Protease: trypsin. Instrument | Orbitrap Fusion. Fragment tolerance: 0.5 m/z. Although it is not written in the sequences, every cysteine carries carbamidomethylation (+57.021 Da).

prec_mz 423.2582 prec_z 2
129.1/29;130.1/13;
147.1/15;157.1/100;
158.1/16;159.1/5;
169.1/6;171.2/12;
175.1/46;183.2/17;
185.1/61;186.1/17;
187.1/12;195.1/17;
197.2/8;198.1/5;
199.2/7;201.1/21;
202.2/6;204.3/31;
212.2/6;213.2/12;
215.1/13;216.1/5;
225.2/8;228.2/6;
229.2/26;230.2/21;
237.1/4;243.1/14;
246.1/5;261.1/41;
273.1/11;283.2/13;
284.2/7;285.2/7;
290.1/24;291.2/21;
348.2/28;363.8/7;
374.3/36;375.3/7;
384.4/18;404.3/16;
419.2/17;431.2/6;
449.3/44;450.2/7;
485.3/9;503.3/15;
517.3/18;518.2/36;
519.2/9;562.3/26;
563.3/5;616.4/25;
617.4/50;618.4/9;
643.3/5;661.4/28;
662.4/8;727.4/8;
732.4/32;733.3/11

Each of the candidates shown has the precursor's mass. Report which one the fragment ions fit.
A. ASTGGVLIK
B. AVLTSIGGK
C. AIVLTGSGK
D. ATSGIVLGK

C fits best. Ion types: b and y; matched: 4 for A, 7 for B, 10 for C and 2 for D.

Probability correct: 0.99
Annotation:
  147.1 y1
  204.3 y2
  291.2 y3
  348.2 y4
  449.3 y5
  225.2 y5++
  562.3 y6
  661.4 y7
  185.1 b2
  284.2 b3
  129.1 y1-H2O
  431.2 y5-H2O
  643.3 y7-H2O
  157.1 a2
  450.2 y5 iso1
  563.3 y6 iso1
  662.4 y7 iso1